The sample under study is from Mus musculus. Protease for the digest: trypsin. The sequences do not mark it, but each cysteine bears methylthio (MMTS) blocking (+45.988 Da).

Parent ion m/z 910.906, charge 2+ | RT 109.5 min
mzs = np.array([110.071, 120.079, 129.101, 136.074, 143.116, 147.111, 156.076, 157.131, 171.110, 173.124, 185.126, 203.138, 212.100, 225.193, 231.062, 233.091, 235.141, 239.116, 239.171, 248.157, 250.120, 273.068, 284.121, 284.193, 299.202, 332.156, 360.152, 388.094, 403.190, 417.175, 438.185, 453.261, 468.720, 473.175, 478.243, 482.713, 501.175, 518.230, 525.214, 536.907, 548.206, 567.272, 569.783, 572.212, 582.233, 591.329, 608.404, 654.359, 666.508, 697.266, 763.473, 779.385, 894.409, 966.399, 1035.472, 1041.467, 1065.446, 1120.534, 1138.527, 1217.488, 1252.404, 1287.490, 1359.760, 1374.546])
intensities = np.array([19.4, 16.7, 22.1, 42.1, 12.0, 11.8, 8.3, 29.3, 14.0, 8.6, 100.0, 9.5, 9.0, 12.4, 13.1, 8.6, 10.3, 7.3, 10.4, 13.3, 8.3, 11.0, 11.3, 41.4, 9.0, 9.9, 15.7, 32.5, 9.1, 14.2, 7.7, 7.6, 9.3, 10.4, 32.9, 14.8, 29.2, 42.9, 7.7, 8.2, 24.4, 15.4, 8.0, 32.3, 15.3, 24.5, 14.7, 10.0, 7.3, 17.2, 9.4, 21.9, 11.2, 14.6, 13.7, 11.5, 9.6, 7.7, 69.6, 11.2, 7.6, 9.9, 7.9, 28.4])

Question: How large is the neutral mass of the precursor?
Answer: The calculation (m/z − 1.00728) × 2 returns 1819.797 Da.

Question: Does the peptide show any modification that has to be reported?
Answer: No.

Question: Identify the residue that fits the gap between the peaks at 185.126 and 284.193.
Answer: The gap comes to 99.067. The residue that fits is valine (V), residue mass 99.068.

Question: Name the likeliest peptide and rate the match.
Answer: IAVYSCPFDGMITETK
Posterior probability: 0.99

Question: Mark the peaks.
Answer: imm F (120.079); y1-H2O (129.101); imm Y (136.074); y1 (147.111); a2 (157.131); b2 (185.126); y2 (248.157); b3 (284.193); PFD internal (360.152); DGMI internal (417.175); y4 (478.243); PFDGM internal (548.206); y5 (591.329); y7 (779.385); y8 (894.409); y9 (1041.467); y10 (1138.527); y12 (1374.546)

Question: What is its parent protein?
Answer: T-complex protein 1 subunit theta (Cct8, P42932), residues 239 to 254 (not unique: other genes encoding it, 1).

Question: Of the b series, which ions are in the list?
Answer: b2 and b3.

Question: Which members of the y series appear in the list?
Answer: y1, y2, y4, y5, y7, y8, y9, y10 and y12.

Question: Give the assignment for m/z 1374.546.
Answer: m/z 1374.546 is labelled y12, which refers to the last 12 residues (SCPFDGMITETK), charge 1+.